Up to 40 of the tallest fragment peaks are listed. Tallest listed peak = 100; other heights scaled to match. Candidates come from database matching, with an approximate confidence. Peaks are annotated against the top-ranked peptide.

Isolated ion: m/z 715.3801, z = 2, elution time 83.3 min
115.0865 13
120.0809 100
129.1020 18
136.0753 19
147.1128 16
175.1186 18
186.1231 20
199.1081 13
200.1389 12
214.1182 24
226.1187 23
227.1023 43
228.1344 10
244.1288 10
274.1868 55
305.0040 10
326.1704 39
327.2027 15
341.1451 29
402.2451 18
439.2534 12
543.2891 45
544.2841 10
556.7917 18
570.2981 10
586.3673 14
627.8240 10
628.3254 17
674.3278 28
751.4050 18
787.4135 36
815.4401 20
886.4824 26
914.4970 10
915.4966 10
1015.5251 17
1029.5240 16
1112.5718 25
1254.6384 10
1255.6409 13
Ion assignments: y1 +R at 175.1186 | y2 +V at 274.1868 | y5 +PGD at 543.2891 | y6 +M at 674.3278 | y7 +I at 787.4135 | y8 +V at 886.4824 | y9 +E at 1015.5251 | y10 +P at 1112.5718 | y10 2+ at 556.7917 | b12 at 1255.6409 | int PE-CO at 199.1081 | int PE at 227.1023 | int PEV at 326.1704 | int PEVI at 439.2534 | int PEVIM at 570.2981 | imm F at 120.0809
Top candidate: LGFPEVIMPGDVR (confident)
Modifications: none
Calculated mass: 1428.7435 Da
Explained intensity: 57%
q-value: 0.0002
Measured neutral mass: 1428.746 Da

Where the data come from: Digestion: trypsin. Recorded with HCD fragmentation (instrument: Q Exactive HF-X).